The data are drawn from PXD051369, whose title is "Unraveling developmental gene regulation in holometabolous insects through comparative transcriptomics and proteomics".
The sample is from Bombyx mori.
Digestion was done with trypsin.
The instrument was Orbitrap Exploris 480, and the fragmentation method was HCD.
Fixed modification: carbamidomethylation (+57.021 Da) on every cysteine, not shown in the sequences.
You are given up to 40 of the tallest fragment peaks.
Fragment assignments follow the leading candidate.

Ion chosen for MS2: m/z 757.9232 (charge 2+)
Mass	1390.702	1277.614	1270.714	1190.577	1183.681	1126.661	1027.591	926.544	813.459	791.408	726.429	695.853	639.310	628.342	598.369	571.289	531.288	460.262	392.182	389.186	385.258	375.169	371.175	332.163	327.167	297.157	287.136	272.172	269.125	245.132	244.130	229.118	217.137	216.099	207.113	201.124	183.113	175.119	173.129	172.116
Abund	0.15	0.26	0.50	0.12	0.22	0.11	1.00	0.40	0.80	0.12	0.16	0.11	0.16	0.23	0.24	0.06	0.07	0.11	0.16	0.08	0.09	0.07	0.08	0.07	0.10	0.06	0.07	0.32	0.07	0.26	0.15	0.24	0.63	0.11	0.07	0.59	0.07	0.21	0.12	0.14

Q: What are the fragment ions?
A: 175.119 y1; 272.172 y2; 385.258 y3; 598.369 y6; 726.429 y7; 813.459 y8; 926.544 y9; 1027.591 y10; 1126.661 y11; 1183.681 y12; 1270.714 y13; 245.132 b2; 332.163 b3; 389.186 b4; 371.175 b4-H2O; 571.289 b6-H2O; 217.137 a2; 173.129 internal LS-CO; 183.113 internal LS-H2O; 201.124 internal LS; 216.099 internal SQ; 244.130 internal SGV

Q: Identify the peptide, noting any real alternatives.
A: MLSGVTISQGGVIPR 99%

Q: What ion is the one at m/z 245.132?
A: The ion b2 gives the peak at m/z 245.132; it corresponds to the first 2 residues (ML), charge 1+.